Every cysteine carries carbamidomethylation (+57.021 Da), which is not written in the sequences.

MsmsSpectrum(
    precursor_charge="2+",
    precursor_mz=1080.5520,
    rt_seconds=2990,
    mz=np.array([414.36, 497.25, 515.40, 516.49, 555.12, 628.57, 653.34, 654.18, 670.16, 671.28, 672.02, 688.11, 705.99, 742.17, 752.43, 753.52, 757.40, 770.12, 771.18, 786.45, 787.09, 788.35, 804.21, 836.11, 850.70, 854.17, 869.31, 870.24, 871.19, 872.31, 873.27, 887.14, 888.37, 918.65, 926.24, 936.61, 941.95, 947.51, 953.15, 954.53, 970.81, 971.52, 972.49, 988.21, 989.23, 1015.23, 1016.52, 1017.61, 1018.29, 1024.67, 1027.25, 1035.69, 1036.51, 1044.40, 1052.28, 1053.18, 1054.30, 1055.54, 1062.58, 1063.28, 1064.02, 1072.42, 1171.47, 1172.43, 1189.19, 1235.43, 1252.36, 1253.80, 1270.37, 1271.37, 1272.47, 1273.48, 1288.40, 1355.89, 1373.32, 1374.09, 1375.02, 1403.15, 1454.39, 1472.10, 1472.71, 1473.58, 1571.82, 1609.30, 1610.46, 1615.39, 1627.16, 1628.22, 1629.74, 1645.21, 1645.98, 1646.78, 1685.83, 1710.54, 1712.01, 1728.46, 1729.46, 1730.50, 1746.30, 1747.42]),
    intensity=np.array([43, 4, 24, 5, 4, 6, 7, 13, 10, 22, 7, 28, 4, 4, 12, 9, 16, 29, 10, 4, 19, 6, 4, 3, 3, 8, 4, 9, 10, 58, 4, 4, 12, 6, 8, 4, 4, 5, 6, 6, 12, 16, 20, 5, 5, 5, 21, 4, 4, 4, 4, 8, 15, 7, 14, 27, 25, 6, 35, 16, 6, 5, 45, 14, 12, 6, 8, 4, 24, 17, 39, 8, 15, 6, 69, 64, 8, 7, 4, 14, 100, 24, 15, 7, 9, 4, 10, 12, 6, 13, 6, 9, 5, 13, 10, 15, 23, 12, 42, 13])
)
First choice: ANSDSNVVTTVTVDELTPGLK (0.99)
Mods: none
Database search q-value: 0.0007
Order taken from the database: A1-S5, E15-L16, P18-K21
Assignments: y(4) 414.36; y(5)-H2O 497.25; y(5) 515.40; y(5) 13C 516.49; b(7)-H2O 670.16; b(7)-NH3 671.28; b(7) 688.11; y(7) 757.40; b(8)-NH3 770.12; b(8)-NH3 13C 771.18; y(15)++ 786.45; b(8) 787.09; b(9)-H2O 870.24; b(9)-NH3 871.19; y(8) 872.31; y(8) 13C 873.27; b(9) 888.37; y(9)-NH3 954.53; y(9) 971.52; y(10) 1072.42; y(11) 1171.47; b(13)-H2O 1270.37; b(13)-H2O 13C 1271.37; y(12) 1272.47; y(12) 13C 1273.48; b(13) 1288.40; y(13) 1373.32; y(14) 1472.71; y(14) 13C 1473.58; y(15) 1571.82; y(16) 1685.83

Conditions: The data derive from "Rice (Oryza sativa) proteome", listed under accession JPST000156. This sample is of Oryza sativa origin. The sample: material: undifferentiated cultured cells; extract: tryptic digest; fraction: SCX flow-through. enzyme=trypsin. Mass spectrometer LTQ Orbitrap, fragmentation CID. Fragment tolerance: 0.5 m/z.